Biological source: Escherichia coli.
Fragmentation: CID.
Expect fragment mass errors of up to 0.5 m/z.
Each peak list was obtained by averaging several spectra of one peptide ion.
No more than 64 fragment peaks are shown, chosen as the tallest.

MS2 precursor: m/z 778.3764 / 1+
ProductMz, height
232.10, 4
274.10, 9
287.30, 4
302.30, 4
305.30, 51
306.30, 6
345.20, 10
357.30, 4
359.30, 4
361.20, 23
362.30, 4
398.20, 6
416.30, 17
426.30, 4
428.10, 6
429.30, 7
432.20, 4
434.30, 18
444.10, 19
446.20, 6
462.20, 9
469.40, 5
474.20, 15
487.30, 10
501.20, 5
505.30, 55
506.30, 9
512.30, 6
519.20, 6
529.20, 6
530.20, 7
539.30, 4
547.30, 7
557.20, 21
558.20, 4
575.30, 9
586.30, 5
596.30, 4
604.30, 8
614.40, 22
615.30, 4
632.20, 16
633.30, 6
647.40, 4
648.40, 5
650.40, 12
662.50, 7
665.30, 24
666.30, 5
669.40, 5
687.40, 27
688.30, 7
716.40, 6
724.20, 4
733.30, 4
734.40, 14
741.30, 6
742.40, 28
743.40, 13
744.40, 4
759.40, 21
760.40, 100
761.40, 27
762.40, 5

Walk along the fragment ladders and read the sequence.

Precursor: m/z 778.3764; charge: 1+; neutral mass: 777.369 Da.

y series read C-terminus first; origin at water plus a proton (19.018):
y 305.30: +286.28 = a stretch that the mass alone does not identify
y 434.30: +129.00 = E
y 505.30: +71.00 = A
y 665.30: +160.00 = possibly C + G
The whole peptide (MH+) lies 113.08 above the last y ion, matching L/I

For the b series, read from the N-terminus and start from a proton (1.007):
b2 274.10: +273.09 = possibly S + W
b3 345.20: +71.10 = A
b4 474.20: +129.00 = E
b5 575.30: +101.10 = T
Step from the last b ion to MH+ less water: 185.07 = possibly A + N, or G + K/Q

The steps fix L[gap 160.00]AET[gap 185.07], where a mass stands for residues that they leave open. I and L are not distinguished.

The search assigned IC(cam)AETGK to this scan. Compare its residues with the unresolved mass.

- C(cam): calculated 160.031, observed 160.00
- GK: calculated 185.116, observed 185.07
Peptide mass: 777.369 Da (calculated).

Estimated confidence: very strong, 99%
Annotated peaks:
- 274.10: b2
- 305.30: y3
- 345.20: b3
- 416.30: y4-H2O
- 434.30: y4
- 474.20: b4
- 487.30: y5-H2O
- 505.30: y5
- 506.30: y5 isotope
- 557.20: b5-H2O
- 558.20: b5-H2O isotope
- 575.30: b5
- 665.30: y6
- 666.30: y6 isotope
- 760.40: p-H2O